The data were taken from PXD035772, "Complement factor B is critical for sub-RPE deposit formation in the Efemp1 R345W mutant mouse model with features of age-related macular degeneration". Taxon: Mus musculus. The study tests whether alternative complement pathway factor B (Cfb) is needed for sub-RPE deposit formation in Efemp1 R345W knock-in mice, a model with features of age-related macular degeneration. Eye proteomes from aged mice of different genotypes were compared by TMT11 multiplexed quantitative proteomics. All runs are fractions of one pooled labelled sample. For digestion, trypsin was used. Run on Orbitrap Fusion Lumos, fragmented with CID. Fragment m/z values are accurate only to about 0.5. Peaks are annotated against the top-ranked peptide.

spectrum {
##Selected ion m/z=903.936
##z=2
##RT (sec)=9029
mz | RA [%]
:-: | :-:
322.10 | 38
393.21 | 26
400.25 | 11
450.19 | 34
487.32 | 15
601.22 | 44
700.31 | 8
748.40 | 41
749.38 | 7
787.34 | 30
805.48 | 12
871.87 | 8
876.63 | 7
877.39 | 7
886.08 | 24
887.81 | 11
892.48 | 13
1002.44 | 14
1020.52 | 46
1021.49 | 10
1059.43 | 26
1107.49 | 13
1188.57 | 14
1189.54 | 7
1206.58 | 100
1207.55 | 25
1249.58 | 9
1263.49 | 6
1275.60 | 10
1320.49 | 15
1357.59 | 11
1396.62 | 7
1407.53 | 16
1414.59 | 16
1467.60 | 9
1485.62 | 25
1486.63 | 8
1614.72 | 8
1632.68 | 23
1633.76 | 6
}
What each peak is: y2 at 322.10 | y3 at 393.21 | y4 at 450.19 | y5 at 601.22 | y6 at 700.31 | y7 at 787.34 | y9 at 1002.44 | y10 at 1059.43 | y12 at 1263.49 | y13 at 1320.49 | y14 at 1407.53 | b2 at 400.25 | b3 at 487.32 | b6 at 748.40 | b7 at 805.48 | b8 at 892.48 | b9 at 1020.52 | b10 at 1107.49 | b12 at 1357.59 | b13 at 1414.59 | b14 at 1485.62 | b15 at 1632.68 | b11-H2O at 1188.57 | b13-H2O at 1396.62 | b14-H2O at 1467.60 | b15-H2O at 1614.72 | y11 or b11 at 1206.58 | b6 iso1 at 749.38 | b9 iso1 at 1021.49 | b14 iso1 at 1486.63 | b15 iso1 at 1633.76
Suggested sequence: (+229.16)-GLSGGFGSQSVC(+47.98)GAFR - fairly high
Modifications: a TMT 6/10/11-plex tag on the N-terminus and trioxidation on C12
Theoretical neutral mass: 1805.8569 Da
Intensity explained: 86%
Observed mass: 1805.857 Da
Stretches of unproven order: G1-L2, G5-F6